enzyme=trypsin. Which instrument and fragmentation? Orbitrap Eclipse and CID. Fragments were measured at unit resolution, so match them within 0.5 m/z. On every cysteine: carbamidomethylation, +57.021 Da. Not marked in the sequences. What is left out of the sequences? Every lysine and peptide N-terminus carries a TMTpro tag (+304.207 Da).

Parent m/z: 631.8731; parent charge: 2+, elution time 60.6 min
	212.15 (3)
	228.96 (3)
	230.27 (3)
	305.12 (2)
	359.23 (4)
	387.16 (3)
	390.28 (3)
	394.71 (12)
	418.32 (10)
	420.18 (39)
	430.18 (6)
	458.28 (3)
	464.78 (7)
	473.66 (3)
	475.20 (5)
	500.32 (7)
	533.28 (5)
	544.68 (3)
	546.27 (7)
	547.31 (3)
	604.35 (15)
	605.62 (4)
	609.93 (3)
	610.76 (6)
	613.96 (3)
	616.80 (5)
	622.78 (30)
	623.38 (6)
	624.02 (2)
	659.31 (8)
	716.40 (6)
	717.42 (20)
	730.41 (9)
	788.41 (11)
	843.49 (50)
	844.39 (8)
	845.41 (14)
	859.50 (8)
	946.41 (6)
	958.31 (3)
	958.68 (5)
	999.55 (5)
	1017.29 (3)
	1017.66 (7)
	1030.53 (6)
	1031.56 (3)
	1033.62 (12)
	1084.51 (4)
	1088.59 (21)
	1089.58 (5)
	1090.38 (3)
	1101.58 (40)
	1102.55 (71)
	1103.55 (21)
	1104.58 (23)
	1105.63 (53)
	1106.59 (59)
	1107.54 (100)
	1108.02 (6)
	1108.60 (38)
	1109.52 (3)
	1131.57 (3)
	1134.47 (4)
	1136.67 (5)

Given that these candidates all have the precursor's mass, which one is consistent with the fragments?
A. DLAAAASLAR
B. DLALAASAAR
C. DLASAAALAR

B
In terms of matched b and y ions, the counts are 9 for A, 14 for B and 10 for C.

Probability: 0.99
Marked peaks:
mz,ion
387.16,y4-17
420.18,b1
458.28,y5-17
475.20,y5
533.28,b2
546.27,y6
604.35,b3
622.78,prec-18^2+
659.31,y7
717.42,b4
730.41,y8
788.41,b5
843.49,y9
844.39,y9 iso1
859.50,b6
946.41,b7
999.55,b8-18
1017.66,b8
1088.59,b9
1089.58,b9 iso1